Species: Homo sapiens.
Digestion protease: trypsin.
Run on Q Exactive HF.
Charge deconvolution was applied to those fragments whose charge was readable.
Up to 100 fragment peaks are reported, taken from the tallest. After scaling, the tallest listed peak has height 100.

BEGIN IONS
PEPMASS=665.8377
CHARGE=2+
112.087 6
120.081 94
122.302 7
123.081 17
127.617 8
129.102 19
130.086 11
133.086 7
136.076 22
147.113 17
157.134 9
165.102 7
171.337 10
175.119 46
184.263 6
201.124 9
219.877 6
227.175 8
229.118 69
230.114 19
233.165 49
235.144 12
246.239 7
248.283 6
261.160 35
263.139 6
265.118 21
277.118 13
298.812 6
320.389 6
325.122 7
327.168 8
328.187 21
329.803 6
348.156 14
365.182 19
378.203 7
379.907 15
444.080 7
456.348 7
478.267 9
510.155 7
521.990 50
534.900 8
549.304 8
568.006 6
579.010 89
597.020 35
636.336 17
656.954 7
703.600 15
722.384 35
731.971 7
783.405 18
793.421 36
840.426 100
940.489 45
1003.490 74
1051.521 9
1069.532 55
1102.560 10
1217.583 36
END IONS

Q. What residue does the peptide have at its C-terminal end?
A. Lysine (K).

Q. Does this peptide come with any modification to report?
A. Yes. Modification list: dioxidation on W10.

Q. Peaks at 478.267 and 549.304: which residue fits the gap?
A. The gap equals 71.037 and corresponds to alanine (A), which has a residue mass of 71.037.

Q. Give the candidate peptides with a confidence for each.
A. IDVYGFSALW(diox)K
Assignment confidence: very likely

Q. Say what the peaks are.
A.
immonium F 120.081
y1-H2O 129.102
y1-NH3 130.086
immonium Y 136.076
y1 147.113
a2 201.124
b2 229.118
internal-VY-CO 235.144
internal-VY 263.139
b3 328.187
y2-NH3 348.156
y2 365.182
y3 478.267
y4 549.304
y5 636.336
y6 783.405
y7 840.426
y8 1003.490
y9 1102.560
y10 1217.583

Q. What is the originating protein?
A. Peflin (PEF1, Q9UBV8), residues 171 to 181.

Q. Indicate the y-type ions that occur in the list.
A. y1, y2, y3, y4, y5, y6, y7, y8, y9 and y10.

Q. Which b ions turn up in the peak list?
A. b2 and b3.